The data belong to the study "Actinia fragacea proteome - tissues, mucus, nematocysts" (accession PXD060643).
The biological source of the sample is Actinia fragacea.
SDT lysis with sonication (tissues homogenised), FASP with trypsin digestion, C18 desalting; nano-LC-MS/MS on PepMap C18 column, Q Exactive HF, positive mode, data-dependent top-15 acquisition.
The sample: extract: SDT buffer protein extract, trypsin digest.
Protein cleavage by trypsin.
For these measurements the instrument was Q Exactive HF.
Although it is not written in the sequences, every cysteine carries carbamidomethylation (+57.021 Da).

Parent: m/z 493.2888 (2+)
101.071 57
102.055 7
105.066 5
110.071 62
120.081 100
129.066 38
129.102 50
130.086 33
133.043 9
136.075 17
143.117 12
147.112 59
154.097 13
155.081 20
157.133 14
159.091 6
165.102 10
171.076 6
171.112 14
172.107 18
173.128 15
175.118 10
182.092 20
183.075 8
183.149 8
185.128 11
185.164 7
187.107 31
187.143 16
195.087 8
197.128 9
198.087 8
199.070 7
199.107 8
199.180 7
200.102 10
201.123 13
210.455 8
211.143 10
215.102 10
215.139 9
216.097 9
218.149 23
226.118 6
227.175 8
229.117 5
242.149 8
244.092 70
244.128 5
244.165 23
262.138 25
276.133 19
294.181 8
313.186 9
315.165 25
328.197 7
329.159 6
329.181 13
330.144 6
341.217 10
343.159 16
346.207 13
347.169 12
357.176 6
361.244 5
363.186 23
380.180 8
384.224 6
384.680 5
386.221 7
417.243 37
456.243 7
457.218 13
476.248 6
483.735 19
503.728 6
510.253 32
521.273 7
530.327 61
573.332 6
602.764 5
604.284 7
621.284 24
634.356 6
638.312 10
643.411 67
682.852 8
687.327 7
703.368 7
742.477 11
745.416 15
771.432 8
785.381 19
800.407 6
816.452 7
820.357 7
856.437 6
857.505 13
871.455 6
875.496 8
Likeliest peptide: GADVILAQAK, probability 0.99
Mods: none | Error: +2.7 ppm | Bonds covered: 8 of 9 | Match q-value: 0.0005 | Protein match: hydroxymethylbilane synthase (LOC116295972, A0A6P8HTS0) | Order not shown by the fragments: G1-A2
Fragment matches: y1 = 147.112, y2 = 218.149, y3 = 346.207, y4 = 417.243, y5 = 530.327, y6 = 643.411, y7 = 742.477, y8 = 857.505, b2 = 129.066, b3 = 244.092, b4 = 343.159, b5 = 456.243, y1-H2O = 129.102, y1-NH3 = 130.086, y2-NH3 = 201.123, y3-H2O = 328.197, y3-NH3 = 329.181, a2 = 101.071, a3 = 216.097, a4 = 315.165, int. LAQ = 313.186, int. LAQA = 384.224